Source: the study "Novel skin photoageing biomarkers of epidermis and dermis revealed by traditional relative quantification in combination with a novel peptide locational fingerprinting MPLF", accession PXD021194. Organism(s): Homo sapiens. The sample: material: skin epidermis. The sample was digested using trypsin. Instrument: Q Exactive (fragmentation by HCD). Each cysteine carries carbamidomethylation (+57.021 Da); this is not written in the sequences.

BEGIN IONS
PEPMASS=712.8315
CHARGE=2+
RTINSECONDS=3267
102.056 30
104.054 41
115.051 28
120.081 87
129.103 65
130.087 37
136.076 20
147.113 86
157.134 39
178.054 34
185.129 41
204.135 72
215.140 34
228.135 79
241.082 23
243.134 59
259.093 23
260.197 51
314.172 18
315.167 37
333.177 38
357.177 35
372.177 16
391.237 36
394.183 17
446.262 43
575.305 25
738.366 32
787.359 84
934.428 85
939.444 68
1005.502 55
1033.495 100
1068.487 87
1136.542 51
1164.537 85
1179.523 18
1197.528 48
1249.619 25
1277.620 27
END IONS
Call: [Carbamyl]-ALEESNYELEGK
Match confidence: 0.90
Could also be: n/a
Backbone bonds with an ion: 10 of 11 | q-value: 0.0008 | Protein: Keratin, type I cytoskeletal 10 (KRT10, P13645) | Position in protein: 166-177 | Neutral mass: 1423.648 Da
Ions assigned: {"102.056": "imm. E", "115.051": "b1", "129.103": "y1-H2O", "130.087": "y1-NH3", "136.076": "imm. Y", "147.113": "y1", "204.135": "y2", "215.140": "internal-LE-CO", "228.135": "b2", "241.082": "internal-EE-H2O", "243.134": "internal-LE", "259.093": "internal-EE", "315.167": "y3-H2O", "333.177": "y3", "357.177": "b3", "372.177": "internal-LEE", "446.262": "y4", "575.305": "y5", "738.366": "y6", "939.444": "y8", "1068.487": "y9", "1179.523": "y10-H2O", "1197.528": "y10"}